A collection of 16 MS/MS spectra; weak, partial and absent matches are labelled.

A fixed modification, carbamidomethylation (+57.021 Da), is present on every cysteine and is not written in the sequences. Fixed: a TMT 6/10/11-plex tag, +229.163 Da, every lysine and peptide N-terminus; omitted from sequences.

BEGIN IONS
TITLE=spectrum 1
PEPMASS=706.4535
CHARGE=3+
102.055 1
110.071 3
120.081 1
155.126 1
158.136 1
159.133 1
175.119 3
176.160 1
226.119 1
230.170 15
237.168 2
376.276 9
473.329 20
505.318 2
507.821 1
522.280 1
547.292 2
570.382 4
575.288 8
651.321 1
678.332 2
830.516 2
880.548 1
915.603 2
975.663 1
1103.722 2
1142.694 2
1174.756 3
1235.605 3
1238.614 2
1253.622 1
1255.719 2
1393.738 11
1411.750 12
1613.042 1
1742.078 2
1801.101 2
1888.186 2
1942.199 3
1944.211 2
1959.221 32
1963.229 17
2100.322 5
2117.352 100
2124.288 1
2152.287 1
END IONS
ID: KENIAQLKEK (90%)
Molecular formula: C84[13C]16H173N19[15N]4O25
Calculated mass: 2116.3391 Da
Explained intensity: 47%
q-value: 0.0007
Stretches of unproven order: K1-N3, L7-K8
Assignments: 102.055: imm(E), 230.170: cleaved tag, 376.276: y1, 505.318: y2, 507.821: b5++, 830.516: b3, 975.663: y4, 1103.722: y5, 1142.694: b6, 1174.756: y6, 1613.042: b8, 1742.078: b9, 2117.352: precursor

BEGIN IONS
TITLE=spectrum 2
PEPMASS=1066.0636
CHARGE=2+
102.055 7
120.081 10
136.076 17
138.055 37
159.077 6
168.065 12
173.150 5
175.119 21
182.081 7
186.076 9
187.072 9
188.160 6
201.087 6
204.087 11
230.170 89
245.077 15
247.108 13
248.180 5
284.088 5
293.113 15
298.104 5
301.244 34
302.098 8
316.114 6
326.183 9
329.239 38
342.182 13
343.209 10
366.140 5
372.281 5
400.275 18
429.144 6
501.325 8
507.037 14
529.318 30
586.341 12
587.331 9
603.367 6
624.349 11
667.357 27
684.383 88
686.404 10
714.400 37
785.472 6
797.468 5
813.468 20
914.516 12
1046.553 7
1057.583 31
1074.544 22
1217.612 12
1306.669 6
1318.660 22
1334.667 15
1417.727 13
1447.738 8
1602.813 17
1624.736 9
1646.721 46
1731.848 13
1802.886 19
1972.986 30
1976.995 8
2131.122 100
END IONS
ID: VAEGQVTCPYLPPFPAR (99%)
Molecular formula: C95[13C]4H152N23[15N]O26S
Calculated mass: 2130.1135 Da
Explained intensity: 74%
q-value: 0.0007
Stretches of unproven order: P9-Y10, P13-F14, P15-A16
Assignments: 102.055: imm(E), 120.081: imm(F), 136.076: imm(Y), 159.077: internal EG-CO, 175.119: y1, 187.072: internal EG, 201.087: internal AE, 230.170: cleaved tag, 301.244: a1, 326.183: y3-NH3, 329.239: b1, 342.182: internal PPF, 343.209: y3, 372.281: a2, 400.275: b2, 501.325: a3, 529.318: b3, 586.341: b4, 587.331: y5, 667.357: y6-NH3, 684.383: y6, 686.404: a5, 714.400: b5, 785.472: a6, 797.468: y7, 813.468: b6, 914.516: b7, 1046.553: a8, 1057.583: y9, 1074.544: b8, 1217.612: y10, 1306.669: a10, 1318.660: y11, 1334.667: b10, 1417.727: y12, 1447.738: b11, 1602.813: y14, 1731.848: y15, 1802.886: y16, 2131.122: precursor

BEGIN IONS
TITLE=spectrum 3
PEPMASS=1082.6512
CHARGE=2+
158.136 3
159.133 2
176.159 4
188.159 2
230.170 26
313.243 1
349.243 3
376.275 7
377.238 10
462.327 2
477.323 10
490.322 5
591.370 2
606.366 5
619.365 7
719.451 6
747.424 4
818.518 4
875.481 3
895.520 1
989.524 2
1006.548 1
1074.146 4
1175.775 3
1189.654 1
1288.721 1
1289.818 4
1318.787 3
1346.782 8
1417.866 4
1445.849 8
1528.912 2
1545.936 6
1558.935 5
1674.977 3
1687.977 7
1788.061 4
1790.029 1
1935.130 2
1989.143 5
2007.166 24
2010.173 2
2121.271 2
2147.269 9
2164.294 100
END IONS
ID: FLEQQNKVLETK (99%)
Molecular formula: C90[13C]12H169N20[15N]3O27
Calculated mass: 2163.2872 Da
Explained intensity: 80%
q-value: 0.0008
Stretches of unproven order: none
Assignments: 230.170: cleaved tag, 349.243: a1, 376.275: y1, 377.238: b1, 462.327: a2, 477.323: y2, 490.322: b2, 591.370: a3, 606.366: y3, 619.365: b3, 719.451: y4, 747.424: b4, 818.518: y5, 875.481: b5, 989.524: b6, 1074.146: precursor-NH3++, 1175.775: y6, 1289.818: y7, 1318.787: a7, 1346.782: b7, 1417.866: y8, 1445.849: b8, 1528.912: y9-NH3, 1545.936: y9, 1558.935: b9, 1674.977: y10, 1687.977: b10, 1788.061: y11, 2164.294: precursor

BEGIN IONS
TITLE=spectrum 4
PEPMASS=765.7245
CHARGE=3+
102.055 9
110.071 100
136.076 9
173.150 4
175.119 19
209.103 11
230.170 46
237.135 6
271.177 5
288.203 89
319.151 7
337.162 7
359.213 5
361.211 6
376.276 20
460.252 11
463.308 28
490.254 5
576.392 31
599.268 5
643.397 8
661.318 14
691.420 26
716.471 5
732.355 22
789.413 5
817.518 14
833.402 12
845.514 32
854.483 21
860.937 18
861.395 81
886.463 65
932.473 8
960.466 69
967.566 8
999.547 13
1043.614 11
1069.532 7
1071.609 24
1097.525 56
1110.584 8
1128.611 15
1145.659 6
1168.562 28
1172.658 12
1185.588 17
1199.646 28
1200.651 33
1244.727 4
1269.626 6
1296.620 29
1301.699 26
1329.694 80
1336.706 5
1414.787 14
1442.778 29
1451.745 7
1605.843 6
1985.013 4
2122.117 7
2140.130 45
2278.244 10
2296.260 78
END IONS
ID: MEGGGAEVHAQLPSLEGDLR (99%)
Molecular formula: C94[13C]4H160N27[15N]O33S
Calculated mass: 2294.1528 Da
Explained intensity: 51%
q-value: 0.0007
Stretches of unproven order: S14-E16, G17-D18
Assignments: 102.055: imm(E), 110.071: imm(H), 175.119: y1, 209.103: internal HA, 230.170: cleaved tag, 237.135: internal VH, 271.177: y2-NH3, 288.203: y2, 337.162: internal HAQ, 361.211: b1, 460.252: y4, 490.254: b2, 599.268: internal PSLEGD, 661.318: b5, 732.355: b6, 789.413: y7, 833.402: a7, 861.395: b7, 886.463: y8, 932.473: a8, 960.466: b8, 999.547: y9, 1069.532: a9, 1097.525: b9, 1110.584: y10-NH3, 1168.562: b10, 1296.620: b11

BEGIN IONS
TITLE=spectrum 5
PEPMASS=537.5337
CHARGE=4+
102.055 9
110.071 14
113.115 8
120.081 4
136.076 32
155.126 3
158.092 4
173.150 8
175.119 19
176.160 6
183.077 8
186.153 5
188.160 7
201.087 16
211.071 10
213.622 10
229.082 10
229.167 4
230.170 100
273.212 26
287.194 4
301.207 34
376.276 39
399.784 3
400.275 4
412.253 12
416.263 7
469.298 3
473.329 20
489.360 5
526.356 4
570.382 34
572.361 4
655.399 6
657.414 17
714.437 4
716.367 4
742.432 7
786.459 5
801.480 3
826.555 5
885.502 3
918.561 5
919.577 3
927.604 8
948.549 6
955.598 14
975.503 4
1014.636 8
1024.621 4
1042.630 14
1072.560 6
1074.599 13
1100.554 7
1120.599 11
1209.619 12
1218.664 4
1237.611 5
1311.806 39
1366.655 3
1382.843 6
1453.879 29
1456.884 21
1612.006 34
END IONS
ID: EEQAQREHEEYLK (90%)
Molecular formula: C87[13C]8H149N23[15N]2O31
Calculated mass: 2146.1060 Da
Explained intensity: 30%
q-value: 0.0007
Stretches of unproven order: E1-E7, E10-Y11
Assignments: 102.055: imm(E), 110.071: imm(H), 136.076: imm(Y), 230.170: cleaved tag, 376.276: y1, 489.360: y2, 1072.560: a7, 1100.554: b7, 1209.619: a8, 1237.611: b8, 1366.655: b9

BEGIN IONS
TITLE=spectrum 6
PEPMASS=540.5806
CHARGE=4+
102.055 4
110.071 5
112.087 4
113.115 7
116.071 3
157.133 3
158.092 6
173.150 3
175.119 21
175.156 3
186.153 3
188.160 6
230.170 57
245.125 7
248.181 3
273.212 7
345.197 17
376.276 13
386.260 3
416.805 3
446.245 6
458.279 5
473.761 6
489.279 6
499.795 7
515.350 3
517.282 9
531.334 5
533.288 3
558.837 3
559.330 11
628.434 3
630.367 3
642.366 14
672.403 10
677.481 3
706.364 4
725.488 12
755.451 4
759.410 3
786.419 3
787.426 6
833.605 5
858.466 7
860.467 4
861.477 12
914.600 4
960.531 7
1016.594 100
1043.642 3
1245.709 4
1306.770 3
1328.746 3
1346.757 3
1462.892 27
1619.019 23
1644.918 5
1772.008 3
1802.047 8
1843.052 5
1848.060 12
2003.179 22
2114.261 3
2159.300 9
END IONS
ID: TGELEKETAPLRK (90%)
Molecular formula: C87[13C]12H170N21[15N]3O28
Calculated mass: 2158.2930 Da
Explained intensity: 24%
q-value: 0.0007
Stretches of unproven order: T1-E3, A9-R12
Assignments: 102.055: imm(E), 112.087: imm(R-NH3), 230.170: cleaved tag, 376.276: y1, 515.350: y2-NH3, 517.282: b3, 558.837: b6++, 628.434: y3-NH3, 630.367: b4, 725.488: y4-NH3, 759.410: b5, 914.600: y6, 1043.642: y7, 1245.709: b7, 1328.746: b8-H2O, 1346.757: b8, 2159.300: precursor

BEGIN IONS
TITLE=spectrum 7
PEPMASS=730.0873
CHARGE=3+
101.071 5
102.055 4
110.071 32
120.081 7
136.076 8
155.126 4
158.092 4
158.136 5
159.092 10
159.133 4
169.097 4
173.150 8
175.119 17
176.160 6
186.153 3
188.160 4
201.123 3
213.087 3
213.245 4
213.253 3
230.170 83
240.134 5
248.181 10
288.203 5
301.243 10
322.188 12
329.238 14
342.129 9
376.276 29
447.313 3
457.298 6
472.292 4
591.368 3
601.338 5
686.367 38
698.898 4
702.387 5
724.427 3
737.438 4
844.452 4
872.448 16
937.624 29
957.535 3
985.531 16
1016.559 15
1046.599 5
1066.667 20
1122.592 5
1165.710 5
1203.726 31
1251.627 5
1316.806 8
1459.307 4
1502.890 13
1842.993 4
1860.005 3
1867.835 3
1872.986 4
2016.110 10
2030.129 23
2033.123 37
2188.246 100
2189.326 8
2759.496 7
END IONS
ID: VQNDWLHEGFKK (99%)
Molecular formula: C93[13C]12H161N22[15N]3O25
Calculated mass: 2187.2409 Da
Explained intensity: 64%
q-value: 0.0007
Stretches of unproven order: N3-D4, G9-K11
Assignments: 101.071: imm(Q), 102.055: imm(E), 110.071: imm(H), 120.081: imm(F), 159.092: imm(W), 230.170: cleaved tag, 301.243: a1, 329.238: b1, 376.276: y1, 457.298: b2, 686.367: b4, 844.452: a5, 872.448: b5, 937.624: y4, 957.535: a6, 985.531: b6, 1066.667: y5, 1122.592: b7, 1203.726: y6, 1251.627: b8, 1316.806: y7, 1502.890: y8, 1842.993: y11-NH3, 1860.005: y11, 2188.246: precursor

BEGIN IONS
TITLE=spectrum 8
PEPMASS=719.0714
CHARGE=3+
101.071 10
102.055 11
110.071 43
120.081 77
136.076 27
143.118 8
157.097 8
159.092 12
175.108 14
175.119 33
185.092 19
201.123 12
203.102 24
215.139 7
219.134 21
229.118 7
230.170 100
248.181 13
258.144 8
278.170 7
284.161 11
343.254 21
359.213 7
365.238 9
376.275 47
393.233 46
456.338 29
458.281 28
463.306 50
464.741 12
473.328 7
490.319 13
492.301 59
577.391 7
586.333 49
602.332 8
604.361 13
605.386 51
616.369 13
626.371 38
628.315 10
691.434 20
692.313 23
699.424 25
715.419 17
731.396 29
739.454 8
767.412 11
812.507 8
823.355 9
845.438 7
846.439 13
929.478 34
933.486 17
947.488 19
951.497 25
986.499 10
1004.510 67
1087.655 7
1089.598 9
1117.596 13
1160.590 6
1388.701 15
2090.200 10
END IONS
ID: DLPPDTTLLDLQNNK (90%)
Molecular formula: C89[13C]8H161N21[15N]2O31
Calculated mass: 2154.1938 Da
Explained intensity: 18%
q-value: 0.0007
Stretches of unproven order: D1-L2, P3-D5, T6-Q12
Assignments: 101.071: imm(Q), 230.170: cleaved tag, 376.275: y1, 458.281: b2, 490.319: y2, 604.361: y3, 767.412: b5, 951.497: b7-H2O

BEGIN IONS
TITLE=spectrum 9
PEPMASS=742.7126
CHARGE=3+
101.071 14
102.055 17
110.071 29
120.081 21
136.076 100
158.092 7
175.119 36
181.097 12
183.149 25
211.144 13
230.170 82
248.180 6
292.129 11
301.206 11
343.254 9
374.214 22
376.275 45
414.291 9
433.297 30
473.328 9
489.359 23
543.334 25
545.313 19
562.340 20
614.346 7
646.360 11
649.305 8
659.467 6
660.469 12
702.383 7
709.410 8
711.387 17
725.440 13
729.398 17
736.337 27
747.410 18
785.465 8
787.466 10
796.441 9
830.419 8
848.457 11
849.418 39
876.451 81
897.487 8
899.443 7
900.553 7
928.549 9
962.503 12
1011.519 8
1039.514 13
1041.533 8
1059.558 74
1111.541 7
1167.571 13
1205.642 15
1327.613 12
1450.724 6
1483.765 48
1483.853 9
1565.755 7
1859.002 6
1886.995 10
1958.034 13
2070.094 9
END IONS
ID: LSDTTEYQPILSSYSHR (99%)
Molecular formula: C95[13C]4H153N24[15N]O33
Calculated mass: 2225.1167 Da
Explained intensity: 57%
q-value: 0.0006
Stretches of unproven order: S2-D3, S13-H16
Assignments: 101.071: imm(Q), 102.055: imm(E), 110.071: imm(H), 136.076: imm(Y), 158.092: y1-NH3, 175.119: y1, 183.149: internal PI-CO, 211.144: internal PI, 230.170: cleaved tag, 292.129: internal YQ, 343.254: b1, 545.313: b3, 646.360: b4, 649.305: y5, 729.398: b5-H2O, 736.337: y6, 747.410: b5, 848.457: a6, 849.418: y7, 876.451: b6, 962.503: y8, 1011.519: a7, 1039.514: b7, 1059.558: y9, 1167.571: b8

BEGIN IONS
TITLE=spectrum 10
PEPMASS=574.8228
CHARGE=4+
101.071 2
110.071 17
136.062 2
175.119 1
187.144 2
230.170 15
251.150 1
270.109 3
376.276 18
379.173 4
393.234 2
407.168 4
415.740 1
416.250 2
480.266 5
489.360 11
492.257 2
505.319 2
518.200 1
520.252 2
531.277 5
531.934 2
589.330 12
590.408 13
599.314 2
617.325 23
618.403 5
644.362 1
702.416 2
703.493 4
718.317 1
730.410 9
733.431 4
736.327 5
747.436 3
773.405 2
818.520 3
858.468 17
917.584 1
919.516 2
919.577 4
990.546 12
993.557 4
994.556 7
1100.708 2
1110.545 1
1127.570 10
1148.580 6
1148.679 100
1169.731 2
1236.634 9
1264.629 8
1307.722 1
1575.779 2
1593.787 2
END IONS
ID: YSHLQPGDHLTDITLK (99%)
Molecular formula: C98[13C]8H168N24[15N]2O30
Calculated mass: 2295.2629 Da
Explained intensity: 52%
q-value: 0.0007
Stretches of unproven order: P6-D8, L10-T11
Assignments: 101.071: imm(Q), 110.071: imm(H), 230.170: cleaved tag, 251.150: internal HL, 270.109: internal PGD, 376.276: y1, 393.234: b1, 407.168: internal PGDH, 480.266: b2, 489.360: y2, 520.252: internal PGDHL, 531.934: b12+++, 589.330: a3, 590.408: y3, 599.314: b3-H2O, 617.325: b3, 702.416: a4, 703.493: y4, 730.410: b4, 818.520: y5, 858.468: b5, 1110.545: b8-NH3, 1127.570: b8, 1236.634: a9, 1264.629: b9, 1575.779: b12-H2O, 1593.787: b12

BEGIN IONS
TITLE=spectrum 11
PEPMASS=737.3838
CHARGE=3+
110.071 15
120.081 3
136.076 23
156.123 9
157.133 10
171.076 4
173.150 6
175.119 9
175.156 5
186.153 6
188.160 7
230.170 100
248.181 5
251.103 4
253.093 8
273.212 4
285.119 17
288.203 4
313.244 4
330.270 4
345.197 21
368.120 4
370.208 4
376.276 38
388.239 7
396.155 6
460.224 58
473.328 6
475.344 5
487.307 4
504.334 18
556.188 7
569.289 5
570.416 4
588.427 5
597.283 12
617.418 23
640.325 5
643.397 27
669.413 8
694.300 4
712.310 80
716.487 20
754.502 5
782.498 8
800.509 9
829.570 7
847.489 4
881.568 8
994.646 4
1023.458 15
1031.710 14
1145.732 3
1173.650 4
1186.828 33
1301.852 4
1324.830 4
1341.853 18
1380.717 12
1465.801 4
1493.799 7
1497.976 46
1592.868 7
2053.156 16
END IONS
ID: no peptide assigned

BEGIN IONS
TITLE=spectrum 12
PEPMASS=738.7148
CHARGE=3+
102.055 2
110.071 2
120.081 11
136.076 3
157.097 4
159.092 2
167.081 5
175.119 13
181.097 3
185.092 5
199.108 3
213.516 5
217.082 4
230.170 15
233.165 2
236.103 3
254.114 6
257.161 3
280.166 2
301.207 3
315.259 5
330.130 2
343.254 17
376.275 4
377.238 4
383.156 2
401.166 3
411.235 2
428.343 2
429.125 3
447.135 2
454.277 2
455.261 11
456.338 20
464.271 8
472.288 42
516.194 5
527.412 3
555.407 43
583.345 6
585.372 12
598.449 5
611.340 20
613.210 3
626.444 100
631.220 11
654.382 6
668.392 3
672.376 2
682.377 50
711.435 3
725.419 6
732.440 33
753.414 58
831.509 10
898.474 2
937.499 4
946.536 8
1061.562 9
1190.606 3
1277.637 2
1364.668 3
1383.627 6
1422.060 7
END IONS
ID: not identified

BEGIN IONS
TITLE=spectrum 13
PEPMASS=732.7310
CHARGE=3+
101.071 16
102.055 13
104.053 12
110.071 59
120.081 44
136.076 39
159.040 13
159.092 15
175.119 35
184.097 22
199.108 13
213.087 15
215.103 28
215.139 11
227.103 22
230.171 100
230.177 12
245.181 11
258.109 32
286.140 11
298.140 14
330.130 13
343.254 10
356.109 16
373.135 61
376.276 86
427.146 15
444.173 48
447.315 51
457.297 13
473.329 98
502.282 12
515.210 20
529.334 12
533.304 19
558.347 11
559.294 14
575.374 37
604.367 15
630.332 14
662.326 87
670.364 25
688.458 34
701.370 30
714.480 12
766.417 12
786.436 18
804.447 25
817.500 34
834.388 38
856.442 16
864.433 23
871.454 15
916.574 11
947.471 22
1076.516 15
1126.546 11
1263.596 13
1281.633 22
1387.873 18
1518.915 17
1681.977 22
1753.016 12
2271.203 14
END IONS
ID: no confident match

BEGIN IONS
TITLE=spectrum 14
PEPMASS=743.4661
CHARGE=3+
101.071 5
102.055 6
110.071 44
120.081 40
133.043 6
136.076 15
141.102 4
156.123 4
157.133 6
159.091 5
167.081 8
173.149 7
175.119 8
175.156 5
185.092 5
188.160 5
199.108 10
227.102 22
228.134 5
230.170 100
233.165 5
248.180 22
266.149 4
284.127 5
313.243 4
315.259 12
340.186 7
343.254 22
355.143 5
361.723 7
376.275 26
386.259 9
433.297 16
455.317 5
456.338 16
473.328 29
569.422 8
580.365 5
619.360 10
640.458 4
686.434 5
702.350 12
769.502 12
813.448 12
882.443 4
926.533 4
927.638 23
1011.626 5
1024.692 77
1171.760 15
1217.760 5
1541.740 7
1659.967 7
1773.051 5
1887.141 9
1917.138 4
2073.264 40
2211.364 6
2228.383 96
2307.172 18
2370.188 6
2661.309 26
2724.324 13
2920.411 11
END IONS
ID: ILLAELEQLKGQGK via the M+1 peak (80%)
Assignments: 101.071: imm(Q), 102.055: imm(E), 230.170: cleaved tag, 315.259: a1, 343.254: b1, 376.275: y1, 433.297: y2, 456.338: b2, 569.422: b3, 640.458: b4, 769.502: b5, 1011.626: b7

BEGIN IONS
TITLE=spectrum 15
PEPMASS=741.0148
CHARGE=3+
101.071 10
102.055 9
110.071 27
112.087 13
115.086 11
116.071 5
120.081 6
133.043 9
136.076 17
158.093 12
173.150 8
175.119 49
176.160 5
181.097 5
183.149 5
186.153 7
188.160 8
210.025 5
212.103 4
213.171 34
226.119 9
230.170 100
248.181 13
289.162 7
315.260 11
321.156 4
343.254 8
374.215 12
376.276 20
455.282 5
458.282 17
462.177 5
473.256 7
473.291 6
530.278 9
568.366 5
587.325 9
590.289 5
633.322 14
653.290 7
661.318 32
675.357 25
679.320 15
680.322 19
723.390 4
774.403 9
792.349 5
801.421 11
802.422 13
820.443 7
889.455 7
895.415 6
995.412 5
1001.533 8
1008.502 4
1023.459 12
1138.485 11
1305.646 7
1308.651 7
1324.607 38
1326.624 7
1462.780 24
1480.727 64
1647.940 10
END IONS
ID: no confident match

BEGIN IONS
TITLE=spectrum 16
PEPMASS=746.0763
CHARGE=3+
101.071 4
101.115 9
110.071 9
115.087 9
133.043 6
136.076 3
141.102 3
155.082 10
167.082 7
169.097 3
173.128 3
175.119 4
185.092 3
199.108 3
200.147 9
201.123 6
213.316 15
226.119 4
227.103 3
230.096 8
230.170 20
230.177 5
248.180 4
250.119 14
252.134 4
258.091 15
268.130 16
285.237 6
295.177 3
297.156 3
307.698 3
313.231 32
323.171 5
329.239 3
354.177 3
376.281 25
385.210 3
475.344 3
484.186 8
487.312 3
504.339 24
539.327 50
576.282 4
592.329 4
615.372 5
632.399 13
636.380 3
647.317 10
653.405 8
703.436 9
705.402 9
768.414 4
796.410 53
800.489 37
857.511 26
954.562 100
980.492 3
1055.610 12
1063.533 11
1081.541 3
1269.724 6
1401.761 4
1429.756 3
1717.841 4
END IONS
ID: RM(ox)M(ox)ERGFLPQPQQK (40%)
Assignments: 101.071: imm(Q), 230.170: cleaved tag, 376.281: y1, 487.312: y2-NH3, 504.339: y2, 576.282: b7-H2O++, 615.372: y3-NH3, 632.399: y3, 636.380: y9++, 857.511: y5, 954.562: y6

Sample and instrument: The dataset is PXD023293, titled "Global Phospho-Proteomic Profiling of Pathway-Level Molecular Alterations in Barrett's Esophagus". In terms of species, the sample is from Homo sapiens. Peptides were produced with trypsin as the protease. The instrument used was Q Exactive HF-X. Fragment peaks have been charge-reduced to 1+ wherever their charge could be determined.